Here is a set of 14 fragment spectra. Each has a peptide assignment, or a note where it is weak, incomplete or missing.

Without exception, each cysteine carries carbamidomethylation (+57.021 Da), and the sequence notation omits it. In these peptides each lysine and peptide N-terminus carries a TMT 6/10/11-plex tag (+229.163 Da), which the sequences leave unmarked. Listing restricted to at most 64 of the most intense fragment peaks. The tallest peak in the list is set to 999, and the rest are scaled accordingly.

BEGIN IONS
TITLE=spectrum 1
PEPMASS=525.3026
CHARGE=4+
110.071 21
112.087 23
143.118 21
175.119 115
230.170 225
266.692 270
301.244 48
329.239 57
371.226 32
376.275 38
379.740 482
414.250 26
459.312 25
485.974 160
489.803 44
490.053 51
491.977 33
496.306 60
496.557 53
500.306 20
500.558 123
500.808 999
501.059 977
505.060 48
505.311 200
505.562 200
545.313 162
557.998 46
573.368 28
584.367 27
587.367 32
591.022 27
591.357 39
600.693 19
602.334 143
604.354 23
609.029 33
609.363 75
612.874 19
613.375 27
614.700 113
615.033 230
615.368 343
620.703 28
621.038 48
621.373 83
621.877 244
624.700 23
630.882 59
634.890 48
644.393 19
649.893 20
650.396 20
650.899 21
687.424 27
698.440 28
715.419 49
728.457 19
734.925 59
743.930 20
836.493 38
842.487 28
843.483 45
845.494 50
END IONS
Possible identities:
#1 VTDGITKS[Phospho]PEKR | 98%
Mods: phosphorylation on S8
Precursor error: +0.4 ppm
Assigned peaks: 175.12 = y(1), 266.69 = y(2)++, 379.74 = y(4)++, 329.24 = b(1), 545.31 = b(3), 602.33 = b(4), 715.42 = b(5), 587.37 = b(7)++, 644.39 = y(3)-NH3, 371.23 = y(4)-NH3++, 414.25 = y(5)-H3PO4++, 728.46 = y(9)-H3PO4++, 836.49 = y(11)-H3PO4++, 621.88 = b(8)-H3PO4++, 734.93 = b(10)-H3PO4++, 301.24 = a(1), 687.42 = a(5), 500.81 = precursor-H3PO4++++, 459.31 = internal-TK, 112.09 = Imm-R-NH3, 230.17 = tag ion, 501.06 = precursor-H3PO4++++ 13C

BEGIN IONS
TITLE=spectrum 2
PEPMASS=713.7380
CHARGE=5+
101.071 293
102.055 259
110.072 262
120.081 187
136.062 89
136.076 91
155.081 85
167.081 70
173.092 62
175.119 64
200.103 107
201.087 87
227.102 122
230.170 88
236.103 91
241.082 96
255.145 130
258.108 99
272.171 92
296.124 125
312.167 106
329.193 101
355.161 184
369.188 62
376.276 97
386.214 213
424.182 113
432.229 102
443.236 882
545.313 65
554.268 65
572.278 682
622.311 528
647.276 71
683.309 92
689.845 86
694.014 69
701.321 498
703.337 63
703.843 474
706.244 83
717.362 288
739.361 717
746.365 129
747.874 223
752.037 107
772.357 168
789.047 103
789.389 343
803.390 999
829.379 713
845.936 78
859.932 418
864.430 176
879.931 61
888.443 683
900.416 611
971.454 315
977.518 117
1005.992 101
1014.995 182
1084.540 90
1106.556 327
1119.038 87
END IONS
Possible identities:
#1 DSLGDFIEHYAQLGPSS[Phospho]PEQLAAGAEEGGGPR | 85%
#2 DSLGDFIEHYAQLGPS[Phospho]SPEQLAAGAEEGGGPR | 15%
Mods: phosphorylation on S17
Precursor error: +3.6 ppm
Assigned peaks under the best match: 175.12 = y(1), 272.17 = y(2), 329.19 = y(3), 386.21 = y(4), 443.24 = y(5), 572.28 = y(6), 701.32 = y(7), 772.36 = y(8), 829.38 = y(9), 900.42 = y(10), 971.45 = y(11), 1084.54 = y(12), 432.23 = b(2), 545.31 = b(3), 717.36 = b(5), 864.43 = b(6), 977.52 = b(7), 1106.56 = b(8), 622.31 = b(9)++, 703.84 = b(10)++, 739.36 = b(11)++, 803.39 = b(12)++, 859.93 = b(13)++, 888.44 = b(14)++, 255.15 = y(2)-NH3, 312.17 = y(3)-NH3, 369.19 = y(4)-NH3, 554.27 = y(6)-H2O, 683.31 = y(7)-H2O, 879.93 = b(14)-NH3++, 1015.00 = b(17)-H3PO4++, 155.08 = internal-GP, 173.09 = internal-AE-CO, 200.10 = internal-AQ, 201.09 = internal-AE, 227.10 = internal-PE, 258.11 = internal-EQ, 355.16 = internal-PEQ, 706.24 = internal-PSS[Phospho]PEQ, 101.07 = Imm-Q, 102.06 = Imm-E, 110.07 = Imm-H, 120.08 = Imm-F, 136.08 = Imm-Y, 230.17 = tag ion

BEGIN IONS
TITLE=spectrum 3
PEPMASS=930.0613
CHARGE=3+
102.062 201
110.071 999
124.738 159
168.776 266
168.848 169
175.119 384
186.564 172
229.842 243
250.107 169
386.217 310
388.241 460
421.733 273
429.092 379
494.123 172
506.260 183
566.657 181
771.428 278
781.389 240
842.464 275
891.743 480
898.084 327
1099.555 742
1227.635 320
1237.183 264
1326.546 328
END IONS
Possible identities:
#1 SAPASGAAAADQHS[Phospho]QSSCSSDTTER | 25%
#2 SAPASGAAAADQHSQSSCSS[Phospho]DTTER | 15%
#3 SAPASGAAAADQHSQSSCS[Phospho]SDTTER | 15%
#4 SAPASGAAAADQHSQSS[Phospho]CSSDTTER | 15%
Assigned peaks under the best match: 175.12 = y(1), 506.26 = y(4), 388.24 = b(2), 771.43 = b(7), 842.46 = b(8), 1099.56 = b(11), 1227.64 = b(12), 1326.55 = y(12)-H3PO4, 781.39 = b(15)-H3PO4++, 110.07 = Imm-H

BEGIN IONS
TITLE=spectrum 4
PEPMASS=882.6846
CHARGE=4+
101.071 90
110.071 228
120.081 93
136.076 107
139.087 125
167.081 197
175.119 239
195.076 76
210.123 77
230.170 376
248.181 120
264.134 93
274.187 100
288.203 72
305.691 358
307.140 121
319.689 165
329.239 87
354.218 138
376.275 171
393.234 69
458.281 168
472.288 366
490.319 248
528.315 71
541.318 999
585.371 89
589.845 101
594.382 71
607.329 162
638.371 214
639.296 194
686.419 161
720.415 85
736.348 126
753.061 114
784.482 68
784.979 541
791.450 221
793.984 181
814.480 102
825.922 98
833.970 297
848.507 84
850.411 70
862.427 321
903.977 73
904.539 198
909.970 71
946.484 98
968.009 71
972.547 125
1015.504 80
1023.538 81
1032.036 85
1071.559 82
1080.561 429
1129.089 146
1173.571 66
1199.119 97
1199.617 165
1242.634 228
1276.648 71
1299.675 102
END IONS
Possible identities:
#1 VET[Phospho]PPLSAS[Phospho]PPQQRPPGPGTGDSAQTLPSLR | 90%
#2 VET[Phospho]PPLS[Phospho]ASPPQQRPPGPGTGDSAQTLPSLR | 10%
Mods: phosphorylation on T3 and phosphorylation on S9
Precursor error: +0.9 ppm
Assigned peaks under the best match: 175.12 = y(1), 288.20 = y(2), 472.29 = y(4), 585.37 = y(5), 686.42 = y(6), 814.48 = y(7), 972.55 = y(9), 825.92 = y(17)++, 903.98 = y(18)++, 968.01 = y(19)++, 1032.04 = y(20)++, 1080.56 = y(21)++, 1129.09 = y(22)++, 753.06 = y(22)+++, 329.24 = b(1), 458.28 = b(2), 639.30 = b(3), 736.35 = b(4), 946.48 = b(6), 1071.56 = y(21)-H2O++, 1199.12 = y(24)-H3PO4++, 1242.63 = y(25)-H3PO4++, 541.32 = b(3)-H3PO4, 638.37 = b(4)-H3PO4, 848.51 = b(6)-H3PO4, 1015.50 = b(7)-H2O, 1173.57 = b(9)-H3PO4, 607.33 = internal-PPQQR, 101.07 = Imm-Q, 230.17 = tag ion, 1199.62 = y(24)-H3PO4++ 13C

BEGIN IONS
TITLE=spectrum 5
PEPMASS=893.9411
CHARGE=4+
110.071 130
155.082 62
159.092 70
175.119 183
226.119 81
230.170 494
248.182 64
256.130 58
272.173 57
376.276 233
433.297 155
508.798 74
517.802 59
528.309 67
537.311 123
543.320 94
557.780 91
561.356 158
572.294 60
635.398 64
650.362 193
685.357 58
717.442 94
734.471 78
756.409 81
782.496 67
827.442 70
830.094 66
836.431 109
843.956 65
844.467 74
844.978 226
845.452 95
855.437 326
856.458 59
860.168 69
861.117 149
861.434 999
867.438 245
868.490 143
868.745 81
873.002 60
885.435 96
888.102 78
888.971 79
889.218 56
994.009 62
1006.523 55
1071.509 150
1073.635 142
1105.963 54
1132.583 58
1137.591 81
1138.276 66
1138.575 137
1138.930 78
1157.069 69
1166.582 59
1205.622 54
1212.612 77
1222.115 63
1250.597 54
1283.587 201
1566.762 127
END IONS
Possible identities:
#1 GTQKPDVDSS[Phospho]SEWESEGAAPGTTGVQGK | 30%
#2 GTQKPDVDS[Phospho]SSEWESEGAAPGTTGVQGK | 25%
#3 GTQKPDVDSSS[Phospho]EWESEGAAPGTTGVQGK | 25%
Assigned peaks under the best match: 376.28 = y(1), 433.30 = y(2), 561.36 = y(3), 717.44 = y(5), 537.31 = y(9)++, 543.32 = b(6)++, 650.36 = b(8)++, 885.44 = b(12)++, 528.31 = y(9)-H2O++, 836.43 = b(12)-H3PO4++, 994.01 = b(14)-H3PO4++, 226.12 = internal-APG, 256.13 = internal-PGT, 159.09 = Imm-W, 230.17 = tag ion

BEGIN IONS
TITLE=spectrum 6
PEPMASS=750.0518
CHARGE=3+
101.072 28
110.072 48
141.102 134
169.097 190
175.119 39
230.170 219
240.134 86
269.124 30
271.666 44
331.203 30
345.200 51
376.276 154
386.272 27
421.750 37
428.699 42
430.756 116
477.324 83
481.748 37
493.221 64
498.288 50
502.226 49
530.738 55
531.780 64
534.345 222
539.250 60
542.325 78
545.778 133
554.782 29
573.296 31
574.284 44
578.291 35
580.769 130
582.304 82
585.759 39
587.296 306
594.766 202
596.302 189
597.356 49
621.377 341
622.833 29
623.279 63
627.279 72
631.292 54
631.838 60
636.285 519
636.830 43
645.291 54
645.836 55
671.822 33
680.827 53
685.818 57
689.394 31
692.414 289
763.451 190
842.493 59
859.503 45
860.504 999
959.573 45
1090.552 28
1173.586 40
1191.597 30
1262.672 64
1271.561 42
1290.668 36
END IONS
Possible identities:
#1 RSS[Phospho]FSEGQTVPAASGTK | 60%
#2 RS[Phospho]SFSEGQTVPAASGTK | 40%
Assigned peaks under the best match: 376.28 = y(1), 477.32 = y(2), 534.35 = y(3), 621.38 = y(4), 692.41 = y(5), 763.45 = y(6), 860.50 = y(7), 430.76 = y(7)++, 959.57 = y(8), 386.27 = b(1), 502.23 = b(6)++, 530.74 = b(7)++, 594.77 = b(8)++, 645.29 = b(9)++, 842.49 = y(7)-H2O, 421.75 = y(7)-H2O++, 542.33 = b(3)-H3PO4, 623.28 = b(3)-NH3, 271.67 = b(3)-H3PO4++, 689.39 = b(4)-H3PO4, 345.20 = b(4)-H3PO4++, 428.70 = b(5)-H2O++, 493.22 = b(6)-H2O++, 481.75 = b(7)-H3PO4++, 1090.55 = b(8)-H3PO4, 545.78 = b(8)-H3PO4++, 585.76 = b(8)-H2O++, 1191.60 = b(9)-H3PO4, 1271.56 = b(9)-H2O, 596.30 = b(9)-H3PO4++, 636.29 = b(9)-H2O++, 1290.67 = b(10)-H3PO4, 645.84 = b(10)-H3PO4++, 685.82 = b(10)-H2O++, 141.10 = internal-PA-CO, 169.10 = internal-PA, 240.13 = internal-PAA, 101.07 = Imm-Q, 230.17 = tag ion

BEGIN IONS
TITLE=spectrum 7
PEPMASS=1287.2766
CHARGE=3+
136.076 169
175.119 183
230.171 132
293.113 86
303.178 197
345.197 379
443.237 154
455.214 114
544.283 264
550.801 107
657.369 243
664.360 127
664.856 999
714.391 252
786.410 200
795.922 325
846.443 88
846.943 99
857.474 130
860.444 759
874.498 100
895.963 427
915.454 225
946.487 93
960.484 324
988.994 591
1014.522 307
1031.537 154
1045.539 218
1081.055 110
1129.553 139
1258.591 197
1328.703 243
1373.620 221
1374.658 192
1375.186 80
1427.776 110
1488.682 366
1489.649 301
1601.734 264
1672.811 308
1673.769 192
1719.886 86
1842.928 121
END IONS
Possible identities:
#1 DYRPIPELDVYEAEGLALDDEDVEELTAS[Phospho]QR | 95%
Mods: phosphorylation on S29
Precursor error: +3.9 ppm
Assigned peaks: 175.12 = y(1), 303.18 = y(2), 345.20 = b(1), 664.36 = b(3), 874.50 = b(5), 550.80 = b(7)++, 1328.70 = b(9), 664.86 = b(9)++, 1427.78 = b(10), 714.39 = b(10)++, 795.92 = b(11)++, 1719.89 = b(12), 860.44 = b(12)++, 895.96 = b(13)++, 960.48 = b(14)++, 988.99 = b(15)++, 1045.54 = b(16)++, 1081.06 = b(17)++, 1374.66 = b(22)++, 443.24 = y(4)-H3PO4, 544.28 = y(5)-H3PO4, 657.37 = y(6)-H3PO4, 786.41 = y(7)-H3PO4, 915.45 = y(8)-H3PO4, 1014.52 = y(9)-H3PO4, 1129.55 = y(10)-H3PO4, 1258.59 = y(11)-H3PO4, 1373.62 = y(12)-H3PO4, 1601.73 = y(14)-H3PO4, 857.47 = b(5)-NH3, 293.11 = internal-YE, 455.21 = internal-PELD, 136.08 = Imm-Y, 230.17 = tag ion

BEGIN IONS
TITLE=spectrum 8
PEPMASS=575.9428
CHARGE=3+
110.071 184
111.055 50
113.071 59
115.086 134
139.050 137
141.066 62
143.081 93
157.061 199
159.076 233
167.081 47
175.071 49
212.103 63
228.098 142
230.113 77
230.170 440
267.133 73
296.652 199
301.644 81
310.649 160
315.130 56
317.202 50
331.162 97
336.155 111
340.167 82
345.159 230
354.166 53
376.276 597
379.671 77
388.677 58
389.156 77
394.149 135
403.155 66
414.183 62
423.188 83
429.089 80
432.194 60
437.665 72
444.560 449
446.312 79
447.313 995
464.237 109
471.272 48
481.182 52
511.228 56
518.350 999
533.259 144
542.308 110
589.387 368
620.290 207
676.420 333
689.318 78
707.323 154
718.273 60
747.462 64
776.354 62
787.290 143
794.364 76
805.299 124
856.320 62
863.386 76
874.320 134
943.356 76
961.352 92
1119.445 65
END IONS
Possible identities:
#1 SM[Oxidation]S[Phospho]SSSSASAAAK | 98%
Mods: oxidation on M2 and phosphorylation on S3
Precursor error: +0.5 ppm
Assigned peaks: 376.28 = y(1), 447.31 = y(2), 518.35 = y(3), 589.39 = y(4), 676.42 = y(5), 747.46 = y(6), 317.20 = b(1), 464.24 = b(2), 718.27 = b(4), 805.30 = b(5), 533.26 = b(3)-H3PO4, 620.29 = b(4)-H3PO4, 707.32 = b(5)-H3PO4, 787.29 = b(5)-H2O, 874.32 = b(6)-H2O, 961.35 = b(7)-H2O, 115.09 = internal-AA-CO, 141.07 = internal-SA-H2O, 143.08 = internal-AA, 157.06 = internal-SS-H2O, 159.08 = internal-SA, 175.07 = internal-SS, 212.10 = internal-ASA-H2O, 230.11 = internal-ASA, 230.17 = tag ion

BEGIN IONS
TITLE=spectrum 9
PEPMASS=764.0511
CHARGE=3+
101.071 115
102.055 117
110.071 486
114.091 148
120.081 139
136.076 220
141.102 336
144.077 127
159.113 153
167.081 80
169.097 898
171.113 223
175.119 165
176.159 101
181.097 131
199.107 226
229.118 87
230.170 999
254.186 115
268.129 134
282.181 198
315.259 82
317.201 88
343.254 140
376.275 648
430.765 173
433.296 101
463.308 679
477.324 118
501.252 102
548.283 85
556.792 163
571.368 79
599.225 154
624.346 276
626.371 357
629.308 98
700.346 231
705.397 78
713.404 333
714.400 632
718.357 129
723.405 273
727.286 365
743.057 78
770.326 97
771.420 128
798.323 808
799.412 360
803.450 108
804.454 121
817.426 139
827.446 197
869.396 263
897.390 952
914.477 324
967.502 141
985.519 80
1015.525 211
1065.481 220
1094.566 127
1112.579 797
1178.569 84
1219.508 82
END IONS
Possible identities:
#1 SS[Phospho]DQAVPAIPTSNSYSK | 98%
Mods: phosphorylation on S2
Precursor error: +0.8 ppm
Assigned peaks: 376.28 = y(1), 463.31 = y(2), 626.37 = y(3), 713.40 = y(4), 827.45 = y(5), 914.48 = y(6), 1015.53 = y(7), 1112.58 = y(8), 556.79 = y(8)++, 317.20 = b(1), 599.23 = b(3), 727.29 = b(4), 798.32 = b(5), 897.39 = b(6), 1065.48 = b(8), 1178.57 = b(9), 1094.57 = y(8)-H2O, 548.28 = y(8)-NH3++, 501.25 = b(3)-H3PO4, 629.31 = b(4)-H3PO4, 700.35 = b(5)-H3PO4, 799.41 = b(6)-H3PO4, 967.50 = b(8)-H3PO4, 770.33 = a(5), 869.40 = a(6), 141.10 = internal-PA-CO, 169.10 = internal-PA, 171.11 = internal-AV, 181.10 = internal-PT-H2O, 199.11 = internal-PT, 282.18 = internal-PAI, 101.07 = Imm-Q, 136.08 = Imm-Y, 230.17 = tag ion

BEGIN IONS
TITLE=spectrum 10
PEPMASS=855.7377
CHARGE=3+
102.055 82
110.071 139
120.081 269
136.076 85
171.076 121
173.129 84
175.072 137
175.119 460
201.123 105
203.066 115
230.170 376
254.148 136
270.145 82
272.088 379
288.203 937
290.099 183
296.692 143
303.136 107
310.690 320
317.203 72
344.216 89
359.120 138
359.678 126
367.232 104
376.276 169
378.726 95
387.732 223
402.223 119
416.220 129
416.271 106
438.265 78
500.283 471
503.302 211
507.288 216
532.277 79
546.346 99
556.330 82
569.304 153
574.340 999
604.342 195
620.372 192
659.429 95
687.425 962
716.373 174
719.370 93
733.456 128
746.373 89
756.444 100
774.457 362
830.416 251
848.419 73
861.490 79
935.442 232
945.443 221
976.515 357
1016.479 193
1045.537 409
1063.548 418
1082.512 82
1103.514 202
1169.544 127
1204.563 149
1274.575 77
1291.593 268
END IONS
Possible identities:
#1 SVSAISSDSISTSADNFS[Phospho]PDLR | 99%
Mods: phosphorylation on S18
Precursor error: +2.6 ppm
Assigned peaks: 175.12 = y(1), 288.20 = y(2), 500.28 = y(4), 317.20 = b(1), 416.27 = b(2), 503.30 = b(3), 574.34 = b(4), 687.43 = b(5), 774.46 = b(6), 861.49 = b(7), 976.52 = b(8), 1063.55 = b(9), 569.30 = y(5)-H3PO4, 716.37 = y(6)-H3PO4, 830.42 = y(7)-H3PO4, 945.44 = y(8)-H3PO4, 1016.48 = y(9)-H3PO4, 1103.51 = y(10)-H3PO4, 1204.56 = y(11)-H3PO4, 1291.59 = y(12)-H3PO4, 556.33 = b(4)-H2O, 756.44 = b(6)-H2O, 1045.54 = b(9)-H2O, 546.35 = a(4), 659.43 = a(5), 173.13 = internal-IS-CO, 175.07 = internal-SS, 201.12 = internal-IS, 203.07 = internal-SD, 272.09 = internal-SSD-H2O, 290.10 = internal-SSD, 120.08 = Imm-F, 230.17 = tag ion

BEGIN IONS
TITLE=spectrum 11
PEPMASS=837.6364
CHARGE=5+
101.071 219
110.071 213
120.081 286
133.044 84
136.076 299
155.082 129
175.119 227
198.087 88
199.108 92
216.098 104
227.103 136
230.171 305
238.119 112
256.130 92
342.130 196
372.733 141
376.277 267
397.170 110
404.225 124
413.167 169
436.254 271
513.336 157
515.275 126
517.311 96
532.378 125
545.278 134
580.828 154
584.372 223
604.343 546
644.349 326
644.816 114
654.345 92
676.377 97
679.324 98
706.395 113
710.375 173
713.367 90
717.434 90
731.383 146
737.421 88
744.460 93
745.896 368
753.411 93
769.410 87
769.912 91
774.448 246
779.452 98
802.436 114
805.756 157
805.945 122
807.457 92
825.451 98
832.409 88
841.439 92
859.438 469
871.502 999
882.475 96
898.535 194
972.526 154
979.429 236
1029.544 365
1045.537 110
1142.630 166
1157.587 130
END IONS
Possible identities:
#1 EEGVSQLGLGT[Phospho]PSAPESPGKPVSGVQGNDPGISLTQR | 45%
#2 EEGVSQLGLGTPSAPES[Phospho]PGKPVSGVQGNDPGISLTQR | 15%
#3 EEGVSQLGLGTPS[Phospho]APESPGKPVSGVQGNDPGISLTQR | 15%
#4 EEGVSQLGLGTPSAPESPGKPVS[Phospho]GVQGNDPGISLTQR | 10%
Assigned peaks under the best match: 175.12 = y(1), 404.23 = y(3), 517.31 = y(4), 604.34 = y(5), 717.43 = y(6), 774.45 = y(7), 871.50 = y(8), 436.25 = y(8)++, 1157.59 = y(11), 545.28 = b(3), 644.35 = b(4), 731.38 = b(5), 859.44 = b(6), 972.53 = b(7), 1029.54 = b(8), 1142.63 = b(9), 713.37 = b(5)-H2O, 155.08 = internal-PG, 198.09 = internal-SQ-H2O, 199.11 = internal-PE-CO, 216.10 = internal-SQ, 227.10 = internal-PE, 238.12 = internal-PSA-H2O, 256.13 = internal-PSA, 101.07 = Imm-Q, 230.17 = tag ion

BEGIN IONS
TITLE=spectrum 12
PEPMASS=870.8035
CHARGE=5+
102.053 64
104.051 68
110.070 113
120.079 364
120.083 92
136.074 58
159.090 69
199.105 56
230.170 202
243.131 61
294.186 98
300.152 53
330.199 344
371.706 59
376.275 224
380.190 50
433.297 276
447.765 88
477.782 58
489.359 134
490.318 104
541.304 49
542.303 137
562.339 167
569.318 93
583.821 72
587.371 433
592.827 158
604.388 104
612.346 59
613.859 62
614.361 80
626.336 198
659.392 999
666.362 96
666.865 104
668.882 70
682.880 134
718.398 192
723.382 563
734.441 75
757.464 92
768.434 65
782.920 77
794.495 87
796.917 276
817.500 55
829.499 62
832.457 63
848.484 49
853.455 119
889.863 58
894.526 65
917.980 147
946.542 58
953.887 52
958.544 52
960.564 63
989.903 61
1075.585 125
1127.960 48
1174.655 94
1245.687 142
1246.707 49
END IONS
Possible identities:
#1 RPSGDVLETFNFLENADDS[Phospho]DEEENDMIEGIPEGK | 90%
Mods: phosphorylation on S19
Precursor error: +4.6 ppm
Assigned peaks: 376.28 = y(1), 433.30 = y(2), 562.34 = y(3), 659.39 = y(4), 330.20 = y(4)++, 829.50 = y(6), 958.54 = y(7), 371.71 = b(5)++, 477.78 = b(7)++, 542.30 = b(8)++, 592.83 = b(9)++, 666.36 = b(10)++, 723.38 = b(11)++, 796.92 = b(12)++, 853.46 = b(13)++, 917.98 = b(14)++, 583.82 = b(9)-H2O++, 102.05 = Imm-E, 104.05 = Imm-M, 120.08 = Imm-F, 230.17 = tag ion, 666.87 = b(10)++ 13C

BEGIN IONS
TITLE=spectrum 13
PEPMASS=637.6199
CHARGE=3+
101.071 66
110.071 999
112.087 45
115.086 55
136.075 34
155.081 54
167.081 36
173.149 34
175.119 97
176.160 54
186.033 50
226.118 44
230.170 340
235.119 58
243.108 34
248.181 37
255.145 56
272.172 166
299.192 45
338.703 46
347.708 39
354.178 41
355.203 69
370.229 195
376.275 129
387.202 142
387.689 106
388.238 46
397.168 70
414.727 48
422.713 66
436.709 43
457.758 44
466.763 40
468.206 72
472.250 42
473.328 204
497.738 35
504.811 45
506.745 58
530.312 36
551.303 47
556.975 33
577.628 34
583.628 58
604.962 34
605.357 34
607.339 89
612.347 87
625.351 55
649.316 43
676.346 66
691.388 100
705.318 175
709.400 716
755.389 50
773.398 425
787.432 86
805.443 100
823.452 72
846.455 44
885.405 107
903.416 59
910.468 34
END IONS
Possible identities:
#1 S[Phospho]APASPT[Phospho]HPGLM[Oxidation]SPR | 55%
#2 S[Phospho]APAS[Phospho]PTHPGLM[Oxidation]SPR | 40%
Assigned peaks under the best match: 175.12 = y(1), 272.17 = y(2), 676.35 = y(6), 773.40 = y(7), 387.20 = y(7)++, 397.17 = b(1), 468.21 = b(2), 255.15 = y(2)-NH3, 612.35 = y(6)-CH4SO, 709.40 = y(7)-CH4SO, 755.39 = y(7)-H2O, 355.20 = y(7)-CH4SO++, 846.46 = y(8)-CH4SO, 370.23 = b(2)-H3PO4, 625.35 = b(5)-H3PO4, 705.32 = b(5)-H2O, 903.42 = b(7)-H3PO4, 604.96 = precursor-H3PO4+++, 155.08 = internal-PG, 235.12 = internal-HP, 110.07 = Imm-H, 112.09 = Imm-R-NH3, 230.17 = tag ion

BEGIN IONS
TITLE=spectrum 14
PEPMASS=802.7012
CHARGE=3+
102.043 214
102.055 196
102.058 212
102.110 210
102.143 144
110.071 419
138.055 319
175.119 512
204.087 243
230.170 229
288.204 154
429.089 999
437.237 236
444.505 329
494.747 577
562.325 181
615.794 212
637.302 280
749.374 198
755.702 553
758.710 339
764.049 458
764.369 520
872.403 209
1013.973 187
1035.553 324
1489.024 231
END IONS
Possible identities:
#1 REEQTDTS[Phospho]DGESVTHHIR | 45%
#2 REEQTDT[Phospho]SDGESVTHHIR | 40%
Assigned peaks under the best match: 175.12 = y(1), 288.20 = y(2), 562.33 = y(4), 1035.55 = y(9), 437.24 = b(5)++, 494.75 = b(6)++, 637.30 = b(9)-H3PO4++, 102.06 = Imm-E, 110.07 = Imm-H, 230.17 = tag ion

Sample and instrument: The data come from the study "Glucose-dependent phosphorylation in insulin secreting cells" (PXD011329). The sample was prepared from Rattus norvegicus. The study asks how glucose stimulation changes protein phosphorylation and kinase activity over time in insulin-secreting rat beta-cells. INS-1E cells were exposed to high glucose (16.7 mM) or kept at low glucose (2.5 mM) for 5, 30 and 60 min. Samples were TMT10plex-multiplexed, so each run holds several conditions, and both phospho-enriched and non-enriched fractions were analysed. The peptides result from digestion with trypsin. Instrument | LTQ Orbitrap Elite.